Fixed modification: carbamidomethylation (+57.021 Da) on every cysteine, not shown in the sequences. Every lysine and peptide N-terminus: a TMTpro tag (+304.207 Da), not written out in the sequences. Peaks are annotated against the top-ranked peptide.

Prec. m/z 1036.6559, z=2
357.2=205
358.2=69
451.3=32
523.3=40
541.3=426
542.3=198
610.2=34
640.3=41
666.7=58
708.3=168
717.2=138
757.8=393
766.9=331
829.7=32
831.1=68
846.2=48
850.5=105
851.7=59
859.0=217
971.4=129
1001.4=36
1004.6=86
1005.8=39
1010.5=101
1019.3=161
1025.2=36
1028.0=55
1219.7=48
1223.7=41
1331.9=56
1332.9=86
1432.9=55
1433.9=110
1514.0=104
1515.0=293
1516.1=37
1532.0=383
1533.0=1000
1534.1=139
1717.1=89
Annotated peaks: {"y3 +PQI": 357.2, "y5 +PS": 541.3, "y6 +V": 640.3, "b2 +IK": 850.5, "b7": 1331.9, "b7 2+": 666.7, "b8 +T": 1432.9, "b8 2+": 717.2, "b9 +V": 1532.0, "b9 2+": 766.9, "b11 2+ +PS": 859.0, "b13 2+ +PQ": 971.4, "y5-H2O": 523.3, "b9-H2O": 1514.0, "b9-NH3": 1515.0, "y3 isotope": 358.2, "y5 isotope": 542.3, "b2 isotope": 851.7, "b9-NH3 isotope": 1516.1}
What it could be:
* IKPTGLLTVPSPQI (confidence 0.90)
Precursor neutral mass: 2071.297 Da
Residues whose order the peaks leave open: I1-K2, P3-L7, P10-S11, P12-Q13

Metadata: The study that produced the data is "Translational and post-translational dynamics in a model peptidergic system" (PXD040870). Derived from Rattus norvegicus. Experimental condition: strain: Sprague Dawley; material: supraoptic nucleus (neuronal cell bodies); group: treatments mixed within TMT plex: control and 48 h water deprivation; fraction: 12. Proteolysis was carried out with trypsin. Mass spectrometer Orbitrap Fusion Lumos, fragmentation CID. Fragment masses are of low resolution, good to about 0.5 m/z.